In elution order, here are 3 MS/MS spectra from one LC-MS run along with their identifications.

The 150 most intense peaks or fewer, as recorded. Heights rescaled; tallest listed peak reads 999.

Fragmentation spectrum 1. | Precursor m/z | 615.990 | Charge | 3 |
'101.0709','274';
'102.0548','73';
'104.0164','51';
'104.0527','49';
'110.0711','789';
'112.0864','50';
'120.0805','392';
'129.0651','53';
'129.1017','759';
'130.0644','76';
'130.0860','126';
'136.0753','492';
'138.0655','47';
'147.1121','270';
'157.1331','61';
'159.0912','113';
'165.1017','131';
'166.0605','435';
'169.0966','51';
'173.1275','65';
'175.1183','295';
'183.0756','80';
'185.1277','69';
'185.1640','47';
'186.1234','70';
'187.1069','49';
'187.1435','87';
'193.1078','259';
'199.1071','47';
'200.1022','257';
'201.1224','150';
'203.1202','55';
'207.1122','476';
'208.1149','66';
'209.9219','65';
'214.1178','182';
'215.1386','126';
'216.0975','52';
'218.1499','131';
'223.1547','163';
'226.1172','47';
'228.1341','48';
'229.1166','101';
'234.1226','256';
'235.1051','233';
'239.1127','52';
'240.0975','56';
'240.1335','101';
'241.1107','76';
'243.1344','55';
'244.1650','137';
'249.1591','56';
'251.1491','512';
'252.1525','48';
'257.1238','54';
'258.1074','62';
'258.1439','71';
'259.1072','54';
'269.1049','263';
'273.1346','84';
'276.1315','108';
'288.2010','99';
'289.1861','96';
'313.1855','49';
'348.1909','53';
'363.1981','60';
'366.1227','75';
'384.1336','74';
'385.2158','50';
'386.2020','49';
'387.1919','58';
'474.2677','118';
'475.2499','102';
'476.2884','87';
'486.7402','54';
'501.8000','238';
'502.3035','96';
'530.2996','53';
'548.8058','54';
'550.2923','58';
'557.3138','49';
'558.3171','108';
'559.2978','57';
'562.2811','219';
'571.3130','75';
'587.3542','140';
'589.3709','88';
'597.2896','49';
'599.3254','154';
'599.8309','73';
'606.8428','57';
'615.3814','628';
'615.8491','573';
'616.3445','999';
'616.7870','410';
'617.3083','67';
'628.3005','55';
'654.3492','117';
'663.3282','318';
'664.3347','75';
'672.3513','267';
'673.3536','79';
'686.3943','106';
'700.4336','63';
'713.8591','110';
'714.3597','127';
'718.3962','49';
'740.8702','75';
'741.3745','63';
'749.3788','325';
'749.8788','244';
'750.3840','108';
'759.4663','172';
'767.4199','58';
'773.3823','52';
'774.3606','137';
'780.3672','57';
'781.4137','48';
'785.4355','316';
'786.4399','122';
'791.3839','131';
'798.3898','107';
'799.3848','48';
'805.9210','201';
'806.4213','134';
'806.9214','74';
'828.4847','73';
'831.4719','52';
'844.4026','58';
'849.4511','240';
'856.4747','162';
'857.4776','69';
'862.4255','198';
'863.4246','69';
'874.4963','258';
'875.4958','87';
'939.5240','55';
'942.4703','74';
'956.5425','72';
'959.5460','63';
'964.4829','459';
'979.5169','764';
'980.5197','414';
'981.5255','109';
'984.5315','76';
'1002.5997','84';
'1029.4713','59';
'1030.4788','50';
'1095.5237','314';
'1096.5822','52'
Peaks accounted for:
mz,ion
101.07,imm. Q
102.05,imm. E
129.10,y_1-H2O
130.09,y_1-NH3
147.11,y_1
201.12,y_2-NH3
218.15,y_2
273.13,y_6-NH3++
289.19,y_3
387.19,y_8-H2O++
475.25,y_5
486.74,y_10-H2O++
562.28,y_6
654.35,b_6-H2O
663.33,y_7
664.33,y_7 iso1
672.35,b_6
673.35,b_6 iso1
767.42,b_7-H2O
773.38,y_8-H2O
774.36,y_8-NH3
785.44,b_7
786.44,b_7 iso1
791.38,y_8
828.48,a_8
856.47,b_8
857.48,b_8 iso1
862.43,y_9
863.42,y_9 iso1
956.54,a_9
984.53,b_9
Potential peptides: {"KLVDDTIAQAQTSGEAAK": "high"}
Chemical formula: C77H132N22O30
Explained intensity: 21%
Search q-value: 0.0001
Another precursor seems to contribute: HMDYGVQLNR (2+), giving y_1 175.12, b_2 269.10, b_3 384.13, y_4 530.30, y_6 686.39, y_7 849.45, y_8 964.48, y_9 1095.52

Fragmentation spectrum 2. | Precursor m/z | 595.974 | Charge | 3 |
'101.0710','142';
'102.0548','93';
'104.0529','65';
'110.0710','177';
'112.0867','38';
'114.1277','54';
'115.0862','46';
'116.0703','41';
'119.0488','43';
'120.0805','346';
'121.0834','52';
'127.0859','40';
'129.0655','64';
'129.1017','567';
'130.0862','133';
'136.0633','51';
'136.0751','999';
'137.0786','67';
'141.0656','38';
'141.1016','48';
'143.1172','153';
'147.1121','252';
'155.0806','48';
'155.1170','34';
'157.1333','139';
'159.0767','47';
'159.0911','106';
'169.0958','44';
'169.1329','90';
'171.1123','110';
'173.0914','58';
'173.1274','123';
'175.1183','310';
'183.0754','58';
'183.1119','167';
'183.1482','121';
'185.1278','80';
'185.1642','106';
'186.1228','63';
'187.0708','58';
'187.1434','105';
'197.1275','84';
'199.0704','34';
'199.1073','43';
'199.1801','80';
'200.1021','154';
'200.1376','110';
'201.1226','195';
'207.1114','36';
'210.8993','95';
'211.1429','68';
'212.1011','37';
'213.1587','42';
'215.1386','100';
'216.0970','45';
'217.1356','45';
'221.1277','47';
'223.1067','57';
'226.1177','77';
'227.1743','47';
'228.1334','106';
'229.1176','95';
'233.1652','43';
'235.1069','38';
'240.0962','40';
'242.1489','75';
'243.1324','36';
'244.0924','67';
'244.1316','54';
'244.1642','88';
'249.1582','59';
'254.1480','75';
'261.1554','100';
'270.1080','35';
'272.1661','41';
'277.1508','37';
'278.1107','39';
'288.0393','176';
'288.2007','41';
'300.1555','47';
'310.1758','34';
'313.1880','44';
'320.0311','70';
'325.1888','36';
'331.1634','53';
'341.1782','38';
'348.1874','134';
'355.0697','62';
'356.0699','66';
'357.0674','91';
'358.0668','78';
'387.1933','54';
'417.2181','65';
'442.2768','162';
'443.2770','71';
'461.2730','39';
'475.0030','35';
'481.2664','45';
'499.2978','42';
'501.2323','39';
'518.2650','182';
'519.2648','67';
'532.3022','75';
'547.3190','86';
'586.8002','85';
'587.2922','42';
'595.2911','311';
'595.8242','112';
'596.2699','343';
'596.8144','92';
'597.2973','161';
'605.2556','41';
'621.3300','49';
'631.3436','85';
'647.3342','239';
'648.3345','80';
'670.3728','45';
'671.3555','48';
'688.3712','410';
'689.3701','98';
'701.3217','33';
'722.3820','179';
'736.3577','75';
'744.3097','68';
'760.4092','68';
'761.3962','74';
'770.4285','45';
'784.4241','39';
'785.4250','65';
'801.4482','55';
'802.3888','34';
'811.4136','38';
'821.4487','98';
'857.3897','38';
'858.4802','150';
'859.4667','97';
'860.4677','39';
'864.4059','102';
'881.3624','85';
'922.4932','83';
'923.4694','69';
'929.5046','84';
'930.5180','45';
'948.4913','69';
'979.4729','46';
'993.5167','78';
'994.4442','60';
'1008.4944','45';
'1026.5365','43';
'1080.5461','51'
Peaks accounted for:
mz,ion
101.07,imm. Q
112.09,imm. R-NH3
159.08,a_2
175.12,y_1
187.07,b_2
300.16,b_3
417.22,y_3
501.23,b_5
518.27,y_4
519.26,y_4 iso1
631.34,y_5
671.36,y_6-NH3
688.37,y_6
689.37,y_6 iso1
744.31,b_7
784.42,y_7-NH3
801.45,y_7
857.39,b_8
858.48,y_8
929.50,y_9
1080.55,b_11-H2O
Potential peptides: {"ADINSDQIAGIGITNQR": "high"}
Chemical formula: C73H124N24O28
Explained intensity: 15%
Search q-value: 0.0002

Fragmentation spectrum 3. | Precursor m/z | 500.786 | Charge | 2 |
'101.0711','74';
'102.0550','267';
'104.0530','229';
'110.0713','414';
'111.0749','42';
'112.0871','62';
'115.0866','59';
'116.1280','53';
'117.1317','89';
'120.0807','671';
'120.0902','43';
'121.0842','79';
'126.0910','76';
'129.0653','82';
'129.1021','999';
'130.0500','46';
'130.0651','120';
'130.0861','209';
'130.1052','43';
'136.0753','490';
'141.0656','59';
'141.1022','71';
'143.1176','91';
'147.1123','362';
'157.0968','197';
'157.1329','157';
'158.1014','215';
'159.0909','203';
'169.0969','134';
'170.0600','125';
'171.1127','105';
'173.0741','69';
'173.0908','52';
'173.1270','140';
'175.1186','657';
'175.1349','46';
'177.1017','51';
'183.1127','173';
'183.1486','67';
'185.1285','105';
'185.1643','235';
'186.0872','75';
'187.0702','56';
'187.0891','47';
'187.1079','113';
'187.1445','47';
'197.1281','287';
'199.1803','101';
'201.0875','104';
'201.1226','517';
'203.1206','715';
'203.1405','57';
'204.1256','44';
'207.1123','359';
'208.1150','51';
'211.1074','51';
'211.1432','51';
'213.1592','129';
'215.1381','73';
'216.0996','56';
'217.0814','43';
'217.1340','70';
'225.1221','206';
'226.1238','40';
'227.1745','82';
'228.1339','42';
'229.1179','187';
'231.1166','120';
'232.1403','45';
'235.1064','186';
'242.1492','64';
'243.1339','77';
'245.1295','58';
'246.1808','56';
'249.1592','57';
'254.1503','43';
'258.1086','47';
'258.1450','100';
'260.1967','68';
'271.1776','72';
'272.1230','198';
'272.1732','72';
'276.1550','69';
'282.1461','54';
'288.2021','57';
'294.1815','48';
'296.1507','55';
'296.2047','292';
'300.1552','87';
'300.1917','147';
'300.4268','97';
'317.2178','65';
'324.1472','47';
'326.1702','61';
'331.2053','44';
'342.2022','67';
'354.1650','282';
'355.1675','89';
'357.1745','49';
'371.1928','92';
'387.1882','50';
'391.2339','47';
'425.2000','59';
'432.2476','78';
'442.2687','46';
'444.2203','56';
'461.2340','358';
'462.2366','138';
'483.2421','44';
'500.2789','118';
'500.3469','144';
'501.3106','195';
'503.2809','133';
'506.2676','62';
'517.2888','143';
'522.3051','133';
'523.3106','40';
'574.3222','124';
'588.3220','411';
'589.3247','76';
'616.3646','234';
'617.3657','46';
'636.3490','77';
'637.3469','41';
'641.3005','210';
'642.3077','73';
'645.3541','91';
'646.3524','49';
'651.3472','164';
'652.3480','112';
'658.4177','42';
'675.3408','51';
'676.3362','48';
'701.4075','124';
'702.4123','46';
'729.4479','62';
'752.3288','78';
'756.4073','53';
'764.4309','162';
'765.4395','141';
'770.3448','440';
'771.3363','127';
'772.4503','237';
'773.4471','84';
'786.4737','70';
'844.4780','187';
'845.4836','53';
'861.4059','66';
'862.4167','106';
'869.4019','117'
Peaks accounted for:
mz,ion
102.06,a_1
112.09,imm. R-NH3
159.09,imm. W
175.12,y_1
201.12,a_2
211.11,b_2-H2O
229.12,b_2
232.14,y_2
282.15,b_3-H2O
300.16,b_3
331.21,y_3
517.29,y_4
588.32,y_5
589.32,y_5 iso1
701.41,y_6
702.41,y_6 iso1
772.45,y_7
773.45,y_7 iso1
Potential peptides: {"EVAIAWVGR": "fairly high"}
Chemical formula: C46H73N13O12
Explained intensity: 17%
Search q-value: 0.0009

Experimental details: Proteins were cut into peptides with trypsin. Instrument: Q Exactive HF.